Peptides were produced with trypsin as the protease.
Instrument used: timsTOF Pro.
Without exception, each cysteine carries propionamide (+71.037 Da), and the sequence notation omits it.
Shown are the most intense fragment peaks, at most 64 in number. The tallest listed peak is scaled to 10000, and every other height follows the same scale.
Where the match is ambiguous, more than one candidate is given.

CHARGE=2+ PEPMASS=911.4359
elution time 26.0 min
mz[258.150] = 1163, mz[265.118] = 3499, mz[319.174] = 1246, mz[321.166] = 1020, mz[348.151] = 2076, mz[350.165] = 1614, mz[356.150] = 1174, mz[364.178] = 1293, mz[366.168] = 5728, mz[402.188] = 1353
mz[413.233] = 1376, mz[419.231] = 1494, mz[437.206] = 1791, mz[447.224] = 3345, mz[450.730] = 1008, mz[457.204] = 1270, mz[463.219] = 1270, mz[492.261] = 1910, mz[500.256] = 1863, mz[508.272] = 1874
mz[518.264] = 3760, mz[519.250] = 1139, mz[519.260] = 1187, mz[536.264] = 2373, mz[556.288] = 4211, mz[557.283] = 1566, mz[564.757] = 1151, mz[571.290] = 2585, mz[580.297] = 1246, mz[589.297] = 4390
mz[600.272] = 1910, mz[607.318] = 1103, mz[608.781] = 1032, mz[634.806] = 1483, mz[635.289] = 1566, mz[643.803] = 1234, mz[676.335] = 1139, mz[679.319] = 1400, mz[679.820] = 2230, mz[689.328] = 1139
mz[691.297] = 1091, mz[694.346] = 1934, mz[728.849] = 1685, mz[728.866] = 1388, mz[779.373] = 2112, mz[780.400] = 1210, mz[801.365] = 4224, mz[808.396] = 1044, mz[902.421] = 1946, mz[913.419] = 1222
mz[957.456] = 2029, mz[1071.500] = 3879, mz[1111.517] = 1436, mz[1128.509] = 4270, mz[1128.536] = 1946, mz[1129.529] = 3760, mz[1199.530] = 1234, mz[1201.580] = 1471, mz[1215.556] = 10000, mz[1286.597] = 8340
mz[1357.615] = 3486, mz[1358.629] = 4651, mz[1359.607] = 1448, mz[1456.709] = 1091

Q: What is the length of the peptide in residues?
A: Residues: 19.

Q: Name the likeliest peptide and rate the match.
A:
* TYTVAASGGGGVNMGSHQK - confident, 99%

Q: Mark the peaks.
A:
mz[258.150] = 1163 y2-NH3, mz[265.118] = 3499 b2, mz[319.174] = 1246 unassigned, mz[321.166] = 1020 unassigned, mz[348.151] = 2076 b3-H2O, mz[350.165] = 1614 unassigned, mz[356.150] = 1174 unassigned, mz[364.178] = 1293 unassigned, mz[366.168] = 5728 b3, mz[402.188] = 1353 unassigned
mz[413.233] = 1376 unassigned, mz[419.231] = 1494 unassigned, mz[437.206] = 1791 unassigned, mz[447.224] = 3345 b4-H2O, mz[450.730] = 1008 unassigned, mz[457.204] = 1270 unassigned, mz[463.219] = 1270 unassigned, mz[492.261] = 1910 unassigned, mz[500.256] = 1863 unassigned, mz[508.272] = 1874 unassigned
mz[518.264] = 3760 b5-H2O, mz[519.250] = 1139 unassigned, mz[519.260] = 1187 unassigned, mz[536.264] = 2373 b5, mz[556.288] = 4211 y5, mz[557.283] = 1566 unassigned, mz[564.757] = 1151 y12(2+), mz[571.290] = 2585 unassigned, mz[580.297] = 1246 unassigned, mz[589.297] = 4390 b6-H2O
mz[600.272] = 1910 unassigned, mz[607.318] = 1103 b6, mz[608.781] = 1032 unassigned, mz[634.806] = 1483 y14-H2O(2+), mz[635.289] = 1566 y14-NH3(2+), mz[643.803] = 1234 y14(2+), mz[676.335] = 1139 b7-H2O, mz[679.319] = 1400 y15(2+), mz[679.820] = 2230 y15(2+) M+1, mz[689.328] = 1139 unassigned
mz[691.297] = 1091 unassigned, mz[694.346] = 1934 b7, mz[728.849] = 1685 y16(2+), mz[728.866] = 1388 unassigned, mz[779.373] = 2112 y17(2+), mz[780.400] = 1210 unassigned, mz[801.365] = 4224 y7, mz[808.396] = 1044 b9, mz[902.421] = 1946 p-H2O(2+), mz[913.419] = 1222 unassigned
mz[957.456] = 2029 y9, mz[1071.500] = 3879 y11, mz[1111.517] = 1436 y12-NH3, mz[1128.509] = 4270 y12, mz[1128.536] = 1946 unassigned, mz[1129.529] = 3760 unassigned, mz[1199.530] = 1234 unassigned, mz[1201.580] = 1471 unassigned, mz[1215.556] = 10000 y13, mz[1286.597] = 8340 y14
mz[1357.615] = 3486 y15, mz[1358.629] = 4651 y15 M+1, mz[1359.607] = 1448 unassigned, mz[1456.709] = 1091 y16

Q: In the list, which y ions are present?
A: y5, y7, y9, y11, y12, y13, y14, y15, y16 and y17.

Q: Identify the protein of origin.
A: Gamma-adducin (ADD3, Q9UEY8), residues 345 to 363.